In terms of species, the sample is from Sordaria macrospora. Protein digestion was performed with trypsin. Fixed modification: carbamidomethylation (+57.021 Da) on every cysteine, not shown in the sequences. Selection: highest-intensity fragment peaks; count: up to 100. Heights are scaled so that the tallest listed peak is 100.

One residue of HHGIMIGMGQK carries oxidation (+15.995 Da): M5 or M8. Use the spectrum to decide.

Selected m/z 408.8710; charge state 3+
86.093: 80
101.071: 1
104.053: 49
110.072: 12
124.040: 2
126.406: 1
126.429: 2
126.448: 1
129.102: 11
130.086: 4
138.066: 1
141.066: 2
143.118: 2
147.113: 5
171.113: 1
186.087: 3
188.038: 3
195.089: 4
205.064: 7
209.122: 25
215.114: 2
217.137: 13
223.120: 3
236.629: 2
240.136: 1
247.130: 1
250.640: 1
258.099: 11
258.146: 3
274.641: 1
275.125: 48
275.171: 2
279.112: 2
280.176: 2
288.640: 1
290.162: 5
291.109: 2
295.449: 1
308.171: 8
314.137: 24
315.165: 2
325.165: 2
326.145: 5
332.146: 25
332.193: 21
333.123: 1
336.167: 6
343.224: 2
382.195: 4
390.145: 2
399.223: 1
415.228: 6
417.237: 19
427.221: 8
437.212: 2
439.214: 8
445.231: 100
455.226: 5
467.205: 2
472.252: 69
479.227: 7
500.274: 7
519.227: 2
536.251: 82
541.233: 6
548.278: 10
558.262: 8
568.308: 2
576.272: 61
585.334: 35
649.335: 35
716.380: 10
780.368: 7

The answer is M8, corresponding to HHGIMIGM[Oxidation]GQK. M8 accounts for y5 at 536.251, b5 at 576.272 and y6 at 649.335, which M5 cannot do.

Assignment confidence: almost certain, 99%
Identified fragments: 445.231 is b4; 536.251 is y5; 472.252 is y5-64; 576.272 is b5; 104.053 is immonium M; 275.125 is b2; 585.334 is y6-64; 649.335 is y6; 332.146 is b3; 314.137 is b3-18; 332.193 is y3; 417.237 is a4; 110.072 is immonium H; 129.102 is y1-18; 716.380 is y7-64; 548.278 is a5; 558.262 is b5-18; 427.221 is b4-18; 439.214 is int(HGIM); 308.171 is int(HGI); 479.227 is y4; 205.064 is int(GM[Oxidation]); 780.368 is y7; 415.228 is y4-64; 147.113 is y1; 130.086 is y1-17; 195.089 is int(HG); 223.120 is b4^2+; 186.087 is int(GQ); 258.146 is y2-17; 275.171 is y2; 315.165 is y3-17; 143.118 is int(GI-28); 390.145 is int(GM[Oxidation]GQ); 519.227 is y5-17; 325.165 is y6^2+; 288.640 is b5^2+; 138.066 is b2^2+; 101.071 is immonium Q; 247.130 is a2; 333.123 is int(M[Oxidation]GQ); 171.113 is int(GI)